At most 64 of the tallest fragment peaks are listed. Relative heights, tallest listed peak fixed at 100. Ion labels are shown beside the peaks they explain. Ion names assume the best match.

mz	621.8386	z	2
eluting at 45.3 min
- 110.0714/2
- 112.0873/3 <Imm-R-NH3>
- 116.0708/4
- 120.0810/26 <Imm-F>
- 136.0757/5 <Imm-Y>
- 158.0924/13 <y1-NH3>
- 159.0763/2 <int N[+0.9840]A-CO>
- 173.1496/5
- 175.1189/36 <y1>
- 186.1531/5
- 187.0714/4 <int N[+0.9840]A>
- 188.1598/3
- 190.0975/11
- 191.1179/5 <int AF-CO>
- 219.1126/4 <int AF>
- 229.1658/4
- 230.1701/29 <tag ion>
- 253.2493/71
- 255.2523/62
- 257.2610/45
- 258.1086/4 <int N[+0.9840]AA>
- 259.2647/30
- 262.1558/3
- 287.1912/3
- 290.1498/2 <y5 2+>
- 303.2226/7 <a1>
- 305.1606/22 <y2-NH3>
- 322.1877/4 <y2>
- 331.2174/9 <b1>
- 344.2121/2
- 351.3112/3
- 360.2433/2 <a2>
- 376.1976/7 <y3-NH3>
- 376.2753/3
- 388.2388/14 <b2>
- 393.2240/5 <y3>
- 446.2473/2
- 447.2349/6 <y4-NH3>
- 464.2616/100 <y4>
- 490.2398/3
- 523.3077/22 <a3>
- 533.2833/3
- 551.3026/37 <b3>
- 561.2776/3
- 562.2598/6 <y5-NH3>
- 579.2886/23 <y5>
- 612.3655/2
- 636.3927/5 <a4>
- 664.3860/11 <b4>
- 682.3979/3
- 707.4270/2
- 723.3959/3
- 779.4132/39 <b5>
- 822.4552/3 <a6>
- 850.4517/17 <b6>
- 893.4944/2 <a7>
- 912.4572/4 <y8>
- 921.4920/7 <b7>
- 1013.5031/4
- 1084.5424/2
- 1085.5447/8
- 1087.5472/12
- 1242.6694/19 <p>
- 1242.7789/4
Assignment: [+229.1629]-TGYIN[+0.9840]AAFR, 99%
PTMs: a TMT 6/10/11-plex tag on the N-terminus and deamidation on N5 | Elemental formula: C54[13C]4H88N13[15N]O16 | Calculated mass: 1241.6607 Da | Mass error: +1.5 ppm | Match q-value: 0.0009 | Stretches of unproven order: none

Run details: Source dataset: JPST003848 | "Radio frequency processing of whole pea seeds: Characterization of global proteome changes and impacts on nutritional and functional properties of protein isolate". The specimen is from Lathyrus oleraceus subsp. oleraceus. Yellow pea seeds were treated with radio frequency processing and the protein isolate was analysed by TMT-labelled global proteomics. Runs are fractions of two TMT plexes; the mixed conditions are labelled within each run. The sample: material: seed protein isolate. Enzyme used for proteolysis: trypsin. Acquisition was done on Q Exactive.